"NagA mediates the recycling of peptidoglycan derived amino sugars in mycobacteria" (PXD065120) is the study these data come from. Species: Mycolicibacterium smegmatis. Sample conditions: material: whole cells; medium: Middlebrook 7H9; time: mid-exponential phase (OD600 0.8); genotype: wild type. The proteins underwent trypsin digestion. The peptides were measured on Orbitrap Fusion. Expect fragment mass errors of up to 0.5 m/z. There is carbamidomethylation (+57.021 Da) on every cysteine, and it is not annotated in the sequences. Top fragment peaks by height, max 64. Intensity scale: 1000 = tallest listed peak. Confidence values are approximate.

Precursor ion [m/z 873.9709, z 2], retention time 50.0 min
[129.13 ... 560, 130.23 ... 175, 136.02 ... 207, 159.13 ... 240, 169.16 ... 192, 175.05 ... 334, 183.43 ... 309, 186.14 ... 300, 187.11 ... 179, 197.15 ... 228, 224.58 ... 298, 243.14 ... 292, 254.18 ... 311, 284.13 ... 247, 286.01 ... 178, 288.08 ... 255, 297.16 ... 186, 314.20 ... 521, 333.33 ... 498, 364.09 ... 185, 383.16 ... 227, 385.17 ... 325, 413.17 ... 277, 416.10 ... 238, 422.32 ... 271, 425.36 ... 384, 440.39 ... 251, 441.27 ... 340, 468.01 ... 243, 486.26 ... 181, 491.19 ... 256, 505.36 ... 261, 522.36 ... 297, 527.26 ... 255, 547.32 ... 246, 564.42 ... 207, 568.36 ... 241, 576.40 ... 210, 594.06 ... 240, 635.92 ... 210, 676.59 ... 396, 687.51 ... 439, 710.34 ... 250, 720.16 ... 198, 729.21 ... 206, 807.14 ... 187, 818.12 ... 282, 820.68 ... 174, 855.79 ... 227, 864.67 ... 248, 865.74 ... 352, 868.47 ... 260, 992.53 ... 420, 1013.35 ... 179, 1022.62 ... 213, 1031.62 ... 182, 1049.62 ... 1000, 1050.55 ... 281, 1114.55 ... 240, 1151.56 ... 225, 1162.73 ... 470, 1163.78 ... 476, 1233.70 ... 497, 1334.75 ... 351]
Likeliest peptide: ANQVTALGGTVTATTSVR
ID confidence: high, 99%
Other contenders: none
PTMs: none
Molecular formula: C72H127N23O27
Intensity explained: 28%
Bonds covered: 8 of 17
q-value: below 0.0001
Source protein: DUF3000 domain-containing protein (MSMEG_2779, A0QW22)
Organism: Mycolicibacterium smegmatis
Precursor neutral mass: 1745.927 Da
Order not fixed by the main ion series: A1-N2, G9-V17
Marked peaks:
* 1049.62 = y11+
* 314.20 = b3+
* 1233.70 = y13+
* 1162.73 = y12+
* 992.53 = y10+
* 1334.75 = y14+
* 175.05 = y1+
* 186.14 = b2+
* 1050.55 = y11+ isotope
* 413.17 = b4+
* 568.36 = b6-NH3+
* 169.16 = b2-NH3+
* 297.16 = b3-NH3+
* 486.26 = a5+